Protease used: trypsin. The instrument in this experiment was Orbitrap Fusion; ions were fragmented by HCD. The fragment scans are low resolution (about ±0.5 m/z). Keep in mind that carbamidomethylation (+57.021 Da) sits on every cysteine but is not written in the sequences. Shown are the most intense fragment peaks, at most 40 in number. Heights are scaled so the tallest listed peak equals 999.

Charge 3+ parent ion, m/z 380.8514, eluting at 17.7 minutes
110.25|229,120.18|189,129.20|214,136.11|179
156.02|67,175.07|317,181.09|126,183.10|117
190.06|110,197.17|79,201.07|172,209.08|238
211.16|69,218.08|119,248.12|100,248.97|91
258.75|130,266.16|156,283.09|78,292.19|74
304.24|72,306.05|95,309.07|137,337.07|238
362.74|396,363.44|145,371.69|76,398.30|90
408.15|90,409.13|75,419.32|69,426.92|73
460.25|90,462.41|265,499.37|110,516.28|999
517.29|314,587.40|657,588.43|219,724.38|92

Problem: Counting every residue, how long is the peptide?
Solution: 11 residues long.

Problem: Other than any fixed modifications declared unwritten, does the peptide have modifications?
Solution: No, none to report.

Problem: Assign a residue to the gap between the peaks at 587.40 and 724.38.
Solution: The two peaks differ by 136.98; this matches histidine (H), residue mass 137.06.

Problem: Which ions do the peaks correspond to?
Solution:
y4 516.28
y5 587.40
y6++ 362.74
y1 175.07
y4 M+1 517.29
y9++ 462.41
b5++ 209.08
y5 M+1 588.43
y4++ 258.75
b2 218.08
a2 190.06
y2 306.05
y6 724.38
y7++ 398.30
y8++ 426.92
b7-H2O++ 304.24
y3 419.32

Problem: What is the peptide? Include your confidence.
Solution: GCAGAHAPLMR - firm, 99%

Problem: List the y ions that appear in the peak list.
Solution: y1, y2, y3, y4, y5, y6, y7, y8 and y9.